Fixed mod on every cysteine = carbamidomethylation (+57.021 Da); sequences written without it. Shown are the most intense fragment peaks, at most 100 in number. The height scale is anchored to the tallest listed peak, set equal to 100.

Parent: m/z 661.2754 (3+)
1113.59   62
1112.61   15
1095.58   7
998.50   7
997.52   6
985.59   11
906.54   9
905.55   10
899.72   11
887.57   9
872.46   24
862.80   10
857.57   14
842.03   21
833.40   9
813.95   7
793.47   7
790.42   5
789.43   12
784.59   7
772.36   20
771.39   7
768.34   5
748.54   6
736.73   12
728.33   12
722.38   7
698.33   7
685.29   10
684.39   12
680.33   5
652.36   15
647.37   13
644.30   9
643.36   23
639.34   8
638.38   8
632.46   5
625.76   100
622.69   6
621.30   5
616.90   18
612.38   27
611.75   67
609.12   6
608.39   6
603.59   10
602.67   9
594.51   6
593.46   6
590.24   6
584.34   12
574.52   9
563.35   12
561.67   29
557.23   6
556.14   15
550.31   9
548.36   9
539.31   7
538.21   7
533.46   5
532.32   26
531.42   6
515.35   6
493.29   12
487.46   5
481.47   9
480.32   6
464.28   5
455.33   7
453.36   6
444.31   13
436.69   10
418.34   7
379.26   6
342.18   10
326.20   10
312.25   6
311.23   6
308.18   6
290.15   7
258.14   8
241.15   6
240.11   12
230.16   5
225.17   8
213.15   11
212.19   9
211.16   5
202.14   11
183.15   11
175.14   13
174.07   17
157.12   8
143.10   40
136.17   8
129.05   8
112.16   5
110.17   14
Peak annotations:
611.75	y10-18^2 or y15-18^3
1113.59	b11-98
872.46	b8-98
444.31	b4-98
493.29	b9-98^2
563.35	y9^2
436.69	b8-98^2
342.18	y2
157.12	y1-18
258.14	b5-98^2
638.38	y4-18
771.39	y5
Assignment: MDKS(+79.97)AEDLLAGDWKS(+79.97)R 99%
Modified residues: phosphorylation on S4 and phosphorylation on S15; Matched intensity: 20%; Neutral mass: 1980.804 Da; Stretches of unproven order: M1-D7, L8-G11, D12-K14, S15-R16

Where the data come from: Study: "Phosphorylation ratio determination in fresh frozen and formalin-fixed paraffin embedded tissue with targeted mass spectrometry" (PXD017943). The origin of the sample is Homo sapiens. Experimental condition: material: fresh frozen brain tissue; clinical group: glioblastoma multiforme. Mass spectrometer: Orbitrap Fusion Lumos. Fragment masses are of low resolution, good to about 0.5 m/z.